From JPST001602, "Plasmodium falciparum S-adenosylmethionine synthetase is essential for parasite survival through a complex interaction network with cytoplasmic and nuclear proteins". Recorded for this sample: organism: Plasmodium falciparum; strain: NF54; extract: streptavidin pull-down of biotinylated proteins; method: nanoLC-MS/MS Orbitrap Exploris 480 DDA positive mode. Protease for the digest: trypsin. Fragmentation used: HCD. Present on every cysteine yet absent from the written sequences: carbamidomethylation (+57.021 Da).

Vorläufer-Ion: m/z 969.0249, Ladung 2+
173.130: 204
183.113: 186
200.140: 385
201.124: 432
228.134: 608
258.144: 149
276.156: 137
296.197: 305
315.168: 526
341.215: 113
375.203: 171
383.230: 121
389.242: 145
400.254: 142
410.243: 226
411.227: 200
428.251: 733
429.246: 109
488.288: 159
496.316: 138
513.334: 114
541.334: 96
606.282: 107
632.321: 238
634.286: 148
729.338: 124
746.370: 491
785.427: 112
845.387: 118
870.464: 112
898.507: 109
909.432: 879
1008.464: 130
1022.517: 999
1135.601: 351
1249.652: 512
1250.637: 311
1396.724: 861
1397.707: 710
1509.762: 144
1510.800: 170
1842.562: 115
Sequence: ISLNIFNILYNNEIEK
Confidence in the match: confident, 99%
Elemental formula: C89H141N21O27
Theoretical neutral mass: 1936.0306 Da
Mass error: +2.4 ppm
Matched intensity: 78%
Cleavages seen: 11 of 15
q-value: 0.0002
Fragment annotation: {"1022.517": "y(8)", "909.432": "y(7)", "1396.724": "y(11)", "428.251": "b(4)", "228.134": "internal LN", "315.168": "internal SLN", "1249.652": "y(10)", "746.370": "y(6)", "201.124": "b(2)", "200.140": "internal LN-28", "1135.601": "y(9)", "296.197": "b(3)-18", "632.321": "y(5)", "410.243": "b(4)-18", "173.130": "a(2)", "411.227": "b(4)-17", "183.113": "b(2)-18", "375.203": "internal NIF", "488.288": "internal LNIF", "258.144": "y(2)-18", "389.242": "y(3)", "400.254": "a(4)", "276.156": "y(2)", "729.338": "y(6)-17", "785.427": "b(7)-17", "898.507": "b(8)-17", "541.334": "b(5)"}